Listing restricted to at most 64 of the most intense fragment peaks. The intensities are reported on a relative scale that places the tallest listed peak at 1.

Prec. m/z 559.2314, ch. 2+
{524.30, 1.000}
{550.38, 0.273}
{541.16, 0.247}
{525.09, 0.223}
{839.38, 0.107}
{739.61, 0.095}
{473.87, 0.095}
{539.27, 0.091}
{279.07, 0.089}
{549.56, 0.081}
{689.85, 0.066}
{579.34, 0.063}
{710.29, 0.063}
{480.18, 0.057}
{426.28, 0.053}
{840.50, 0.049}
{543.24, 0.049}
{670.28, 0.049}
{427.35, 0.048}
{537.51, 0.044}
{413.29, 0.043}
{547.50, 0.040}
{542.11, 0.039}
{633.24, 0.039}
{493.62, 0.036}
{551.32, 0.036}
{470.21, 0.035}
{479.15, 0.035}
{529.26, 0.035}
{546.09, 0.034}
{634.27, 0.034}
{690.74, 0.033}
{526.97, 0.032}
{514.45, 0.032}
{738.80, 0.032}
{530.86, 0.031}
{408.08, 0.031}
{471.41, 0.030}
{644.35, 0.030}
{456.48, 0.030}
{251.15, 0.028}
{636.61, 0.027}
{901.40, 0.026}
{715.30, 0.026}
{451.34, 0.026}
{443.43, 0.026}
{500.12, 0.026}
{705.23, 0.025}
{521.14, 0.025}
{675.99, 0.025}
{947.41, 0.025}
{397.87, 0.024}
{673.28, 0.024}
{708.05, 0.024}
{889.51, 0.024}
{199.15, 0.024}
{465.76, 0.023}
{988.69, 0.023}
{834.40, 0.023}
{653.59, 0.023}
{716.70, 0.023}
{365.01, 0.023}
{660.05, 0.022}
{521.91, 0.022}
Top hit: YDEMVDSMK
Confidence in the match: very strong, 99%
Chemical formula: C46H72N10O18S2; Precursor mass error: +1.3 ppm; Backbone bonds with an ion: 4 of 8; Observed mass: 1116.448 Da
Identified fragments: 550.38 (p-H2O²⁺), 839.38 (y7), 539.27 (b4), 279.07 (b2), 579.34 (y5), 710.29 (y6), 480.18 (y4), 840.50 (y7 iso1), 408.08 (b3), 251.15 (a2), 521.14 (b4-H2O)

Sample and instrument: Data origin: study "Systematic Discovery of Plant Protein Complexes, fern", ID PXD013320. The analysed material came from Ceratopteris richardii. Recorded for this sample: run type: fraction series; material: frond extract; extract: native extract, size exclusion chromatography. enzyme=trypsin. The data come from Orbitrap Fusion. The fragment scans are low resolution (about ±0.5 m/z).